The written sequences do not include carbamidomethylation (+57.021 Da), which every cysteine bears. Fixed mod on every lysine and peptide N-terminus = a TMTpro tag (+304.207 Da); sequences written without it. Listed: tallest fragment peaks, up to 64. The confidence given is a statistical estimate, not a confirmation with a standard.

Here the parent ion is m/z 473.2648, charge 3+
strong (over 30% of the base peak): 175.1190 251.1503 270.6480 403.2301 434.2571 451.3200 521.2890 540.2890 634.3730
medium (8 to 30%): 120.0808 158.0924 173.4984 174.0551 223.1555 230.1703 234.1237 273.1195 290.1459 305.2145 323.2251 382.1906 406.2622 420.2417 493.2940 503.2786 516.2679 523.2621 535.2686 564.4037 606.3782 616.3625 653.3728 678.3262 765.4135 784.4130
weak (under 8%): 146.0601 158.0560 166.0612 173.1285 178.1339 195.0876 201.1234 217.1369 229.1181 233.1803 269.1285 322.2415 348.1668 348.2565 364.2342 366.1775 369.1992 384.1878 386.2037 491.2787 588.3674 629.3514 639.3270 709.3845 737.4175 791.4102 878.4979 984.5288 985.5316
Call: ESLMLHLDR
Conf.: secure
Also possible: none
Calculated mass: 1416.7720 Da
Error: +0.4 ppm
Matched intensity: 76%
Cleavages seen: 8 of 8
Precursor neutral mass: 1416.773 Da
Order not shown by the fragments: none
Identified fragments: y1-NH3 at 158.0924; int. SL-CO at 173.1285; y1 at 175.1190; int. SL at 201.1234; int. LH-CO at 223.1555; int. LD at 229.1181; int. LH at 251.1503; y4++ at 270.6480; y2-NH3 at 273.1195; y2 at 290.1459; whole tag at 305.2145; int. LHL at 364.2342; int. HLD at 366.1775; int. MLH at 382.1906; y3-NH3 at 386.2037; y3 at 403.2301; a1 at 406.2622; b1 at 434.2571; a2 at 493.2940; b2-H2O at 503.2786; b2 at 521.2890; y4-NH3 at 523.2621; y4 at 540.2890; a3 at 606.3782; b3-H2O at 616.3625; b3 at 634.3730; y5 at 653.3728; a4 at 737.4175; b4 at 765.4135; y6 at 784.4130; b5 at 878.4979; y8 at 984.5288; y8 iso1 at 985.5316

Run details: Source species: Rattus norvegicus. The proteins underwent trypsin digestion. Which instrument and fragmentation? Orbitrap Fusion and HCD.